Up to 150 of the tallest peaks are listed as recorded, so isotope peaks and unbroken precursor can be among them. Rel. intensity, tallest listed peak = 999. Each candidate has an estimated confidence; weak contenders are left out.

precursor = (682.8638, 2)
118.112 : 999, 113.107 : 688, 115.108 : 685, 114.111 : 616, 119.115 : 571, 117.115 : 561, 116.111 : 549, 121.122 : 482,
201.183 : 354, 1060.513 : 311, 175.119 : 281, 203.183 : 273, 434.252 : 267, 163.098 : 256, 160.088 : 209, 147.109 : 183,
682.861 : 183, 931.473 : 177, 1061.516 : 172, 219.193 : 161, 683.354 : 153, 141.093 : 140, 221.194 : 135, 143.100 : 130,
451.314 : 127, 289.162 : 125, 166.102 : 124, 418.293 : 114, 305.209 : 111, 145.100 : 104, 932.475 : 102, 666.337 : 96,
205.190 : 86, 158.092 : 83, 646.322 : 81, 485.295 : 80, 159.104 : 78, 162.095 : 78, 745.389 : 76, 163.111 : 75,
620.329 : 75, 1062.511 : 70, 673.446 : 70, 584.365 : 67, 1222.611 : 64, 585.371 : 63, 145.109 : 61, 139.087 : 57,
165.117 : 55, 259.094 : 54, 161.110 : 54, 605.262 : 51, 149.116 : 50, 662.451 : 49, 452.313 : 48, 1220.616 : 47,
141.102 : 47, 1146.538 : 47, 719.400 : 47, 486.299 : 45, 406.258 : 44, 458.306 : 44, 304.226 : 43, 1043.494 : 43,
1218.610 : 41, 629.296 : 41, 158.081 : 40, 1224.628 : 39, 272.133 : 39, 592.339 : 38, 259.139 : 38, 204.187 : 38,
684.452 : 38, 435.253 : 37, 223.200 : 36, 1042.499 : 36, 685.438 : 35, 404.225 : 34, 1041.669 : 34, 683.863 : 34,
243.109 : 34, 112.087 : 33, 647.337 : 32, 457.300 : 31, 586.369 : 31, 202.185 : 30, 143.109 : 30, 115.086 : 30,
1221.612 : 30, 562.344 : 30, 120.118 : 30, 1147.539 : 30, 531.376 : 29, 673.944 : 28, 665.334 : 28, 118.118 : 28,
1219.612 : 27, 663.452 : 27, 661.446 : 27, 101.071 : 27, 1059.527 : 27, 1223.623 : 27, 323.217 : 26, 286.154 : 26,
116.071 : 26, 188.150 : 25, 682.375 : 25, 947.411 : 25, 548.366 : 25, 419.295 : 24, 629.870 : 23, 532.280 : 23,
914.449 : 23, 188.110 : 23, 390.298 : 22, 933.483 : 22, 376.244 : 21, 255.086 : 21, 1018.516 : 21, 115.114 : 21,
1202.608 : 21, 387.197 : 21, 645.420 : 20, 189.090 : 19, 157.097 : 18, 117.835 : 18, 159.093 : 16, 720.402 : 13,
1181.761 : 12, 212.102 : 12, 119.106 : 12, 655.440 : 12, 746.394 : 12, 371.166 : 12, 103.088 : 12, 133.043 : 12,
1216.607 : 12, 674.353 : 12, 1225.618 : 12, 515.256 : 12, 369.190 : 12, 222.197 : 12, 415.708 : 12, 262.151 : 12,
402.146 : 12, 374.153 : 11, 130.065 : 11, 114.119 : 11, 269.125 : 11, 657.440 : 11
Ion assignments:
y1	175.119
y4	404.225
y5	532.280
y6	646.322
y7	745.389
y8	931.473
b1	434.252
b2	620.329
b3	719.400
b6	1018.516
y1-NH3	158.092
y2-NH3	259.139
y4-NH3	387.197
y5-NH3	515.256
y6-NH3	629.296
y8-NH3	914.449
a1	406.258
a2	592.339
prec-NH3²⁺	674.353
prec²⁺	682.861
NQGA internal	371.166
imm(Q)	101.071
imm(R-NH3)	112.087
imm(W)	159.093
tag ion	305.209
reporter ion	113.107
reporter ion	114.111
reporter ion	114.119
reporter ion	115.108
reporter ion	115.114
reporter ion	116.111
reporter ion	117.115
reporter ion	118.112
reporter ion	118.118
reporter ion	119.106
reporter ion	119.115
reporter ion	120.118
reporter ion	121.122
b1+i	435.253
b3+i	720.402
y7+i	746.394
y8+i	932.475
y8+2i	933.483
Matches:
  (itraq8)-EWVNQGATR (confidence 0.99)
Chemical formula: C52[13C]7H93N18[15N]O18
Error: -1.5 ppm
Share of listed intensity explained: 54%
Bond coverage: 7 of 8
Taxon: Microcystis aeruginosa
Order taken from the database: A7-T8

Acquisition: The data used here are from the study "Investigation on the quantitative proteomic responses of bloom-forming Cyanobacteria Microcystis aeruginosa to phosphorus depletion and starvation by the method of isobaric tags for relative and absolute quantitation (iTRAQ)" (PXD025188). Species sampled: Microcystis aeruginosa. Recorded for this sample: strain: FACHB-905; material: cells; medium: BG-11 with varied phosphorus; time: 7 days; mixed conditions: phosphorus 5.4 mg/L (2 replicates), 0.054 mg/L (3 replicates), 0 mg/L (3 replicates); fraction: SCX fraction 6. The protein sample was treated with trypsin for digestion. How were the spectra acquired? On Q Exactive HF, using HCD.